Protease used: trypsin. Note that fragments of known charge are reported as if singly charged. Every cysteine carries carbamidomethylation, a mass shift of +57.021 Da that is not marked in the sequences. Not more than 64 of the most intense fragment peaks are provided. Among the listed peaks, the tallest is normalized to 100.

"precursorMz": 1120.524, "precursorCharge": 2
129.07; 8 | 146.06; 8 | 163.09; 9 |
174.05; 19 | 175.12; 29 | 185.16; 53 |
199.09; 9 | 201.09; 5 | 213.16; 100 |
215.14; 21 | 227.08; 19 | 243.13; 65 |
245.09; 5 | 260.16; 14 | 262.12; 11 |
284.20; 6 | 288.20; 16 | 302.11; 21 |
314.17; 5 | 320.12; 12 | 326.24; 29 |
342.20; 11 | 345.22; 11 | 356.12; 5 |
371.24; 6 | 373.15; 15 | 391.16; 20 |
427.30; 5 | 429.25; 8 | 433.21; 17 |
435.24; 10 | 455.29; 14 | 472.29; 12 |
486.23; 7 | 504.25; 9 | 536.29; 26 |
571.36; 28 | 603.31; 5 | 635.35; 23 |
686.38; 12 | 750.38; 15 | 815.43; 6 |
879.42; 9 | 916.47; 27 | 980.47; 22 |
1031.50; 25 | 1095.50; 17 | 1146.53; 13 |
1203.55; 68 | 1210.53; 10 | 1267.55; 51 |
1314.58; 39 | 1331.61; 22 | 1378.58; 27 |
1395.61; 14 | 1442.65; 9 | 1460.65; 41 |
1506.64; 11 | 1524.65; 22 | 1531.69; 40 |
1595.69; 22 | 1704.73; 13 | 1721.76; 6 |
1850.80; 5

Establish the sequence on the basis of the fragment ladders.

The precursor ion (m/z 1120.524, charge 2+) has a neutral mass of 2239.033 Da.

y series, read from the C-terminus, starting from water plus a proton (19.018):
y1 175.12: +156.10 = R
y2 288.20: +113.08 = L/I
y3 435.24: +147.04 = M(+15.99)
y4 536.29: +101.05 = T
y5 635.35: +99.06 = V
y6 750.38: +115.03 = D
y7 879.42: +129.04 = E
y8 980.47: +101.05 = T
y9 1095.50: +115.03 = D
y10 1210.53: +115.03 = D
y11 1267.55: +57.02 = G
y12 1395.61: +128.06 = Q
y13 1524.65: +129.04 = E
y14 1595.69: +71.04 = A
Remainder from the last y ion to MH+: 644.35 = a stretch that the mass alone does not identify

Starting from a proton (1.007), the b series reads from the N-terminus:
b2 213.16: +212.15 = a gap that may be L/I + V (this step gives no order)
b3 326.24: +113.08 = L/I
b4 455.29: +129.05 = E

From b 455.29, y 1595.69 and the neutral mass: 190.07 = W(+3.99)

That gives [212.15]LEW(kyn)AEQGDDTEDVTM(ox)LR; these steps do not settle the rest. L stands for leucine or isoleucine, which have the same mass.

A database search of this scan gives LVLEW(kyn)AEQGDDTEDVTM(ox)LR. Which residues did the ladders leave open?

The gap of 212.15 is LV, calculated 212.152.
The whole peptide comes to 2239.031 Da, against 2239.033 measured.

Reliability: 0.90
Peaks accounted for: 213.16 b2+ | 1203.55 y11-CH4SO+ | 243.13 int(LE) | 185.16 a2+ | 1267.55 y11+ | 1460.65 y13-CH4SO+ | 1531.69 y14-CH4SO+ | 326.24 b3+ | 175.12 y1+ | 571.36 y5-CH4SO+ | 1378.58 y12-NH3+ | 916.47 y8-CH4SO+ | 536.29 y4+ | 1031.50 y9-CH4SO+ | 635.35 y5+ | 1524.65 y13+ | 980.47 y8+ | 1595.69 y14+ | 1331.61 y12-CH4SO+ | 302.11 int(EW(kyn)-H2O) | 215.14 int(LE-CO) | 391.16 int(EW(kyn)A) | 433.21 int(LEW(kyn)) | 1095.50 y9+ | 288.20 y2+ | 373.15 int(EW(kyn)A-H2O) | 750.38 y6+ | 1395.61 y12+ | 455.29 b4+ | 1146.53 y10-CH4SO+ | 320.12 int(EW(kyn)) | 686.38 y6-CH4SO+ | 472.29 y4-CH4SO+ | 342.20 int(VLE) | 1506.64 y13-H2O+ | 262.12 int(W(kyn)A) | 435.24 y3+ | 1210.53 y10+ | 504.25 int(LEW(kyn)A) | 879.42 y7+ | 1721.76 y15-CH4SO+ | 815.43 y7-CH4SO+ | 371.24 y3-CH4SO+ | 201.09 int(AE) | 1850.80 y16-CH4SO+